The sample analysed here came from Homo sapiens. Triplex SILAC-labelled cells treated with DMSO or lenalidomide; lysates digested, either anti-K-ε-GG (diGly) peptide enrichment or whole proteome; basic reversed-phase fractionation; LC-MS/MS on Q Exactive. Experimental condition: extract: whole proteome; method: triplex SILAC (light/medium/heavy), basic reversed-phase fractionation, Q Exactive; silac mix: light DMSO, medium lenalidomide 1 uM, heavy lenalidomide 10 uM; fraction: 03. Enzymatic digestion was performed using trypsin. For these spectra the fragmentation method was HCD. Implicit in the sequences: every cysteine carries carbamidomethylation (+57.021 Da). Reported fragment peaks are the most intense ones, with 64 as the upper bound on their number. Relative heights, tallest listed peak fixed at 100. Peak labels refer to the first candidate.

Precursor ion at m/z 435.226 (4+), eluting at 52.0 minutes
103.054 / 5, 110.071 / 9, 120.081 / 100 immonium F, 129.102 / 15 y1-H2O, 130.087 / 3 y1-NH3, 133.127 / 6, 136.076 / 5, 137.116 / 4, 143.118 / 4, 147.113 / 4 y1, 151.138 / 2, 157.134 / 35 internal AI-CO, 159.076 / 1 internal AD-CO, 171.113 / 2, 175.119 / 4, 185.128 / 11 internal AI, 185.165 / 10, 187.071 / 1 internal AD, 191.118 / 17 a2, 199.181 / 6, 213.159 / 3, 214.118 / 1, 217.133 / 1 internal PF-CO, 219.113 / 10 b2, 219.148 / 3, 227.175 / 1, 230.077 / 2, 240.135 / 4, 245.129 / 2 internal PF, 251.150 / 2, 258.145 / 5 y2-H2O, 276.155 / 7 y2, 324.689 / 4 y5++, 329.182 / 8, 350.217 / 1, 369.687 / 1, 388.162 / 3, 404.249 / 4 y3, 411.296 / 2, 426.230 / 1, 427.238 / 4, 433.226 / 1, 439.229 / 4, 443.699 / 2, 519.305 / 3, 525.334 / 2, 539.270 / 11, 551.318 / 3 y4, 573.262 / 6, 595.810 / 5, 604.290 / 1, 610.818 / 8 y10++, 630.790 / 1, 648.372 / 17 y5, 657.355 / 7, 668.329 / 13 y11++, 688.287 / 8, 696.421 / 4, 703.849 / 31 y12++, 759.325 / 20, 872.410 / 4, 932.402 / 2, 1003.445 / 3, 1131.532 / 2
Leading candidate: FAIADATREDPFKEK
Confidence in the match: very strong
Formula: C78H120N20O25
Monoisotopic mass: 1736.8733 Da
Bond coverage: 9 of 14
Source protein: Interferon-induced helicase C domain-containing protein 1 (IFIH1, Q9BYX4)
Residues: 539-553
Protein's organism: Homo sapiens
Residues the ladder does not order: F1-A2, A6-D10